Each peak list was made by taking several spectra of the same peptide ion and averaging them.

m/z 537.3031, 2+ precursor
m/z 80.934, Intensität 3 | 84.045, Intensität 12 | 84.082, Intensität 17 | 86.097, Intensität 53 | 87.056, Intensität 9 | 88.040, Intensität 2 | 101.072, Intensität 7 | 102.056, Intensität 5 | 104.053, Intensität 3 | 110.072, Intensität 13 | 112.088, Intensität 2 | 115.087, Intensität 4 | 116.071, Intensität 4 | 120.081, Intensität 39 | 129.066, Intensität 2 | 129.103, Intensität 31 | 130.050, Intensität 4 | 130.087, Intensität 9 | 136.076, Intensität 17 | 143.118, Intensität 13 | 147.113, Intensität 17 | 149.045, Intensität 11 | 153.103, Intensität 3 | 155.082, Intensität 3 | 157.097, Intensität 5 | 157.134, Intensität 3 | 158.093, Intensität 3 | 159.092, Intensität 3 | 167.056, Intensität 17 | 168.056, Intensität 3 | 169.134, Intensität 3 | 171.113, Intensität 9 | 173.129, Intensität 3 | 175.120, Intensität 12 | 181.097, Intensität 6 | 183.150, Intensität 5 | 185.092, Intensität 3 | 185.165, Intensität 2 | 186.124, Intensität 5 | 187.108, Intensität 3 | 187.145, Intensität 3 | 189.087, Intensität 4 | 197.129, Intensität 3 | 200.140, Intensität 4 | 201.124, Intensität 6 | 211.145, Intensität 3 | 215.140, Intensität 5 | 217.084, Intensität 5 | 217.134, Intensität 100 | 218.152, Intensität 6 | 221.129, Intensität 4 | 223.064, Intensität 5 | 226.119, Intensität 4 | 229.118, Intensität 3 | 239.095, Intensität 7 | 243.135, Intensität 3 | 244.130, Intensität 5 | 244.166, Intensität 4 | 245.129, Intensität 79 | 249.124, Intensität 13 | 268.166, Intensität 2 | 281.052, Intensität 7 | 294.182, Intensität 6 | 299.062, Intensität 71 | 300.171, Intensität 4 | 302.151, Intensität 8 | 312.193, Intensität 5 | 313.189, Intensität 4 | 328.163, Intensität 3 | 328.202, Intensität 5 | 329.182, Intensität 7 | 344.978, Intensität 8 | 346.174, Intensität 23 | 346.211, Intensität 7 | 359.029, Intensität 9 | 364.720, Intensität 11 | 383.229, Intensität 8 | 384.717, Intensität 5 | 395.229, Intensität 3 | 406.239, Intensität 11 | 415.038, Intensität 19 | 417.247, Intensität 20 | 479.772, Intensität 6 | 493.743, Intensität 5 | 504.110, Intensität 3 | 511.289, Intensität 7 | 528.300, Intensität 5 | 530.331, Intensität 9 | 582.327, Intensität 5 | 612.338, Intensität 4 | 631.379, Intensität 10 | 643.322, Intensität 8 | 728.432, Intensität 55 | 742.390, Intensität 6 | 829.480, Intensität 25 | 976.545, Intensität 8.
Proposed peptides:
1. PFTPTIAQAK - low, 50%
2. PFTPTLAQAK - low, 50%
Marked peaks for the leading candidate: 84.045 (imm(Q-NH3)), 84.082 (imm(K-NH3)), 86.097 (imm(L/I)), 101.072 (imm(Q)), 120.081 (imm(F)), 129.103 (y1-H2O), 130.087 (y1-NH3), 147.113 (y1), 187.145 (int(TI-CO)), 197.129 (int(TI-H2O)), 200.140 (y2-H2O), 201.124 (y2-NH3), 215.140 (int(TI)), 217.134 (a2), 218.152 (y2), 221.129 (int(FT-CO)), 245.129 (b2), 249.124 (int(FT)), 294.182 (int(PTI-H2O)), 312.193 (int(PTI)), 313.189 (int(IAQ)), 328.163 (b3-H2O), 328.202 (y3-H2O), 329.182 (y3-NH3), 346.174 (b3), 346.211 (y3), 364.720 (y7^2+), 383.229 (int(PTIA)), 406.239 (y8-H2O^2+), 417.247 (y4), 479.772 (y9-H2O^2+), 511.289 (int(PTIAQ)), 528.300 (parent-H2O^2+), 530.331 (y5), 582.327 (int(PTIAQA)), 631.379 (y6), 728.432 (y7), 829.480 (y8), 976.545 (y9)

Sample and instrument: Sampled organism(s): Escherichia coli. Fragmented using HCD.